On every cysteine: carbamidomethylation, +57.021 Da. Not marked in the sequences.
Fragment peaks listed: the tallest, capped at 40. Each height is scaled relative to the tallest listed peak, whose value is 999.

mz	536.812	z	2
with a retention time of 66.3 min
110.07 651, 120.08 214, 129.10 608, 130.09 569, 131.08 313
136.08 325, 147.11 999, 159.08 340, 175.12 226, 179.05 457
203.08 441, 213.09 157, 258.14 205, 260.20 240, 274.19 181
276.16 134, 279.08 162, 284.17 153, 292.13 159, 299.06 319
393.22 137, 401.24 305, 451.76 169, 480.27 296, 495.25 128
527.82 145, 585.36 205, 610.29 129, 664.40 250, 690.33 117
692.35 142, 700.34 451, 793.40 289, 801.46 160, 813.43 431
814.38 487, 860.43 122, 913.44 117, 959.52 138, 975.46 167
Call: LGTHYQIIK (prob. 0.99)
Calculated monoisotopic mass: 1071.6077 Da | Explained intensity: 56% | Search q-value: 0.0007 | Neutral mass: 1071.609 Da
Assignments: 110.07: imm H | 129.10: y1-H2O | 130.09: y1-NH3 | 131.08: GT-CO internal | 136.08: imm Y | 147.11: y1 | 159.08: GT internal | 260.20: y2 | 401.24: y6^2 | 451.76: y7^2 | 480.27: y8^2 | 664.40: y5 | 700.34: b6 | 801.46: y6 | 813.43: b7 | 959.52: y8

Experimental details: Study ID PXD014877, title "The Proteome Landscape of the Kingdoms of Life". The sample: organism: Gallus gallus; fraction: high-pH fraction 7. Digestion protease: trypsin. The fragmentation method was HCD, and the measurements were made on Q Exactive.